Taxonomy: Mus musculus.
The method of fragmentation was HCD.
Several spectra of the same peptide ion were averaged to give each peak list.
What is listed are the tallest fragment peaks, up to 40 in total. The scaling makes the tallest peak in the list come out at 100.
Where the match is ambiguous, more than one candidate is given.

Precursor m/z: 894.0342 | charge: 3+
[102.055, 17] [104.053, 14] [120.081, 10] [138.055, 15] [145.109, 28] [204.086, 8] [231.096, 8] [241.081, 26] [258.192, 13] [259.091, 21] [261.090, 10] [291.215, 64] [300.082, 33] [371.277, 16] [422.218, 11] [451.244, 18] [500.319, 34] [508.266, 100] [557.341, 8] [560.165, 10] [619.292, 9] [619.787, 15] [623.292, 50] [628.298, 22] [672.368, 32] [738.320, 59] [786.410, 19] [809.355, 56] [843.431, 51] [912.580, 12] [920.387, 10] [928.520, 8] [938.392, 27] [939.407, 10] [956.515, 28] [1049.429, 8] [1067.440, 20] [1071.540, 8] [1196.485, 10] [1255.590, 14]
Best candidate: [+144.1021]-ILEGDNGLDS[+79.9663]DMEEEADDGC[+57.0215]K[+144.1021] (very high, 99%)
Formula: C98[13C]6H167N26[15N]2O48PS2; Cleavages seen: 18 of 20; From protein: Caspase activity and apoptosis inhibitor 1 (Caap1, Q8VDY9); Location: 174-194; Organism: Mus musculus; Order not shown by the fragments: S10-M12
Fragment annotation:
102.06 → immonium E
104.05 → immonium M
145.11 → tag ion
231.10 → int EE-CO
241.08 → int EE-H2O
258.19 → b(1)
259.09 → int EE
261.09 → int ME
291.22 → y(1)
371.28 → b(2)
451.24 → y(2)
500.32 → b(3)
508.27 → y(3)
557.34 → b(4)
623.29 → y(4)
672.37 → b(5)
738.32 → y(5)
786.41 → b(6)
809.36 → y(6)
843.43 → b(7)
920.39 → y(7)-H2O
928.52 → a(8)
938.39 → y(7)
939.41 → y(7) iso1
956.52 → b(8)
1049.43 → y(8)-H2O
1067.44 → y(8)
1071.54 → b(9)
1196.49 → y(9)
1255.59 → b(11)-H3PO4